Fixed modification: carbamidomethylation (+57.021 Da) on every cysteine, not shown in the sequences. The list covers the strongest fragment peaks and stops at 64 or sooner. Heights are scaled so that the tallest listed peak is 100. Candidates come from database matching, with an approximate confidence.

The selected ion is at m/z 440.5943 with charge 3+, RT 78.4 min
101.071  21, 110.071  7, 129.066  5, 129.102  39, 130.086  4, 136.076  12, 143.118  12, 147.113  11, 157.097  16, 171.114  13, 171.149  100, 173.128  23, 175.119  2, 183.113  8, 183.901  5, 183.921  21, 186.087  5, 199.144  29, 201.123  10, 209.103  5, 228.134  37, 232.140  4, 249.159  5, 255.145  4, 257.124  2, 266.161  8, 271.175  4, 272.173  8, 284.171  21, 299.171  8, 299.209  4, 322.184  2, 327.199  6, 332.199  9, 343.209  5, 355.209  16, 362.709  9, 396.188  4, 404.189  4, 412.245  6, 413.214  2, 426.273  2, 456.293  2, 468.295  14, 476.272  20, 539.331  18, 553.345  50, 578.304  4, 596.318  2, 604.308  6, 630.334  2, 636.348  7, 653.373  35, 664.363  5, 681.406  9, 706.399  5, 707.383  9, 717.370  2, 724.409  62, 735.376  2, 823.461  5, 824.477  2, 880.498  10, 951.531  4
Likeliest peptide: [Acetyl]-KVVAGVANALAHK
Confidence in the match: 90%
Theoretical neutral mass: 1318.7721 Da; Mass error: -8.4 ppm; Share of listed intensity explained: 47%; Observed mass: 1318.761 Da; Residues whose order the peaks leave open: none
Identified fragments:
ion	m/z
y1 +K	147.113
y2 +H	284.171
y3 +A	355.209
y4 +L	468.295
y5 +A	539.331
y6 +N	653.373
y7 +A	724.409
y7^2	362.709
y8^2 +V	412.245
y9 +G	880.498
y10 +A	951.531
y10^2	476.272
b1 +[Acetyl]-K	171.114
b5^2	249.159
y1-H2O	129.102
y1-NH3	130.086
y2-H2O	266.161
y6-NH3	636.348
y7-NH3	707.383
a1	143.118
internal VAG	228.134
internal ANA	257.124
internal NAL	299.171
imm(H)	110.071

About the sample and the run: The material is from Homo sapiens. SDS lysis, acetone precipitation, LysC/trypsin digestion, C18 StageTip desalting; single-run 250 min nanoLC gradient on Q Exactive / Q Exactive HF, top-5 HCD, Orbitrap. Recorded for this sample: material: high-grade serous ovarian tumour tissue; clinical group: high-grade serous ovarian cancer. Frag. method: HCD.